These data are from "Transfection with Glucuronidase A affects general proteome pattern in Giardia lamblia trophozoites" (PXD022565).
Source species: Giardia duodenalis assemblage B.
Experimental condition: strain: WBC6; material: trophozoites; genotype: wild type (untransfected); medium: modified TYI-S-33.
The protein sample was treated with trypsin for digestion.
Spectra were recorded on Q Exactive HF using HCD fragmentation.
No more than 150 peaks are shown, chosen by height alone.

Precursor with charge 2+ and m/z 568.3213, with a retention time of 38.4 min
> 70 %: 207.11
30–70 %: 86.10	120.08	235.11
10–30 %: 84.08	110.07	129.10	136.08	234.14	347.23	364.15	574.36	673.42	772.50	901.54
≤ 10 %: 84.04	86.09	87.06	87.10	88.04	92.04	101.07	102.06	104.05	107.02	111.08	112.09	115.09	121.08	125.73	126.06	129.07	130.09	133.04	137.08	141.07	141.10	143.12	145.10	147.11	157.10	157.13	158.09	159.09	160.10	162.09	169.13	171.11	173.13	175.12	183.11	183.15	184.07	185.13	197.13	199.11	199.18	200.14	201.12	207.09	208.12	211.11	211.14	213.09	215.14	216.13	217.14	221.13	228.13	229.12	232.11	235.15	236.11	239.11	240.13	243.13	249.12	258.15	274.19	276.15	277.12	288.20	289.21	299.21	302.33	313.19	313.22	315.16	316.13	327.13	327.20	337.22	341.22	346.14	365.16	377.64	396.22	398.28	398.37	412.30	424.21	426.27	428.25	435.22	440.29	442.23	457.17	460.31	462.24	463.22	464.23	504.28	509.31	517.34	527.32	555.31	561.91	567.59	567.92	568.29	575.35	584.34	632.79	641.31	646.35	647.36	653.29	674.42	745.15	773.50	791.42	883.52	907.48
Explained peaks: 207.11 = a2; 235.11 = b2; 86.10 = imm(L/I); 120.08 = imm(F); 673.42 = y7; 364.15 = b3; 574.36 = y6; 129.10 = y1-H2O; 772.50 = y8; 901.54 = y9; 347.23 = y3; 234.14 = y2; 84.08 = imm(K-NH3); 147.11 = y1; 201.12 = internal IS; 130.09 = y1-NH3; 102.06 = imm(E); 463.22 = b4; 84.04 = imm(E-H2O); 327.20 = internal VGGI; 228.13 = internal GGI; 229.12 = internal EV; 183.11 = internal IS-H2O; 517.34 = y5; 277.12 = internal FE; 208.12 = a2 iso1; 87.10 = imm(L/I) iso1; 883.52 = y9-H2O; 171.11 = internal GI; 341.22 = internal GGII; 173.13 = internal IS-CO; 337.22 = y7++; 236.11 = b2 iso1; 249.12 = internal FE-CO; 435.22 = a4; 216.13 = y2-H2O; 460.31 = y4; 773.50 = y8 iso1; 121.08 = imm(F) iso1; 143.12 = internal GI-CO; 346.14 = b3-H2O; 313.19 = internal VVGG; 235.15 = y2 iso1; 157.10 = internal VG; 211.11 = internal EV-H2O; 365.16 = b3 iso1
Possible identities:
1. SFEVVGGIISK, probability 0.99
Modified residues: none
Calculated mass: 1134.6285 Da
Share of listed intensity explained: 68%
Source protein: Putative Snf7 family protein (QR46_3789, A0A132NQ87)
Protein positions: 90-100
Species: Giardia duodenalis